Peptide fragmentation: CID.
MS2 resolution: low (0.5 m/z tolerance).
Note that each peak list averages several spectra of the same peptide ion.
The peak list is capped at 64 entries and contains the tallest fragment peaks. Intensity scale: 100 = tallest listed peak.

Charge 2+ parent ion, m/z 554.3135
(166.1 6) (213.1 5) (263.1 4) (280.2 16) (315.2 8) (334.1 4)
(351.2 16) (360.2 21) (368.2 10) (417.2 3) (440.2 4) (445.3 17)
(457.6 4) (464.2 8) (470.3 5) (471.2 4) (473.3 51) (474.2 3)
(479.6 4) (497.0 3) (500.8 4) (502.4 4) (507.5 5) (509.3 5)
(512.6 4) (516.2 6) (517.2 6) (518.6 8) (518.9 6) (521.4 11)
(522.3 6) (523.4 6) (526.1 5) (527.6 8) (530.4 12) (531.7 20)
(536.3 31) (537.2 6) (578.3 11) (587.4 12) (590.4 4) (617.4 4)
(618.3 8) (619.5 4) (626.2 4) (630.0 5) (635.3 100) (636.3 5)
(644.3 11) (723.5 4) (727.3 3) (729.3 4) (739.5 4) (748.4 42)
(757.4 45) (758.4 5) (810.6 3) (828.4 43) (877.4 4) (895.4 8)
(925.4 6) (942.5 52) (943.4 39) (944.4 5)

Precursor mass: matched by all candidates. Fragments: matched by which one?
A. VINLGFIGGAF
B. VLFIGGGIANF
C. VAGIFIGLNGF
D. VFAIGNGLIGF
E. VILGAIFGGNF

Candidate B.

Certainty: firm, 99%
Peaks accounted for: 166.1 -> y1, 280.2 -> y2, 351.2 -> y3, 464.2 -> y4, 521.4 -> y5, 578.3 -> y6, 635.3 -> y7, 748.4 -> y8, 895.4 -> y9, 213.1 -> b2, 360.2 -> b3, 473.3 -> b4, 530.4 -> b5, 587.4 -> b6, 644.3 -> b7, 757.4 -> b8, 828.4 -> b9, 942.5 -> b10, 263.1 -> y2-NH3, 334.1 -> y3-NH3, 618.3 -> y7-NH3, 877.4 -> y9-H2O, 739.5 -> b8-H2O, 445.3 -> a4, 474.2 -> b4 isotope, 636.3 -> y7 isotope, 758.4 -> b8 isotope, 943.4 -> b10 isotope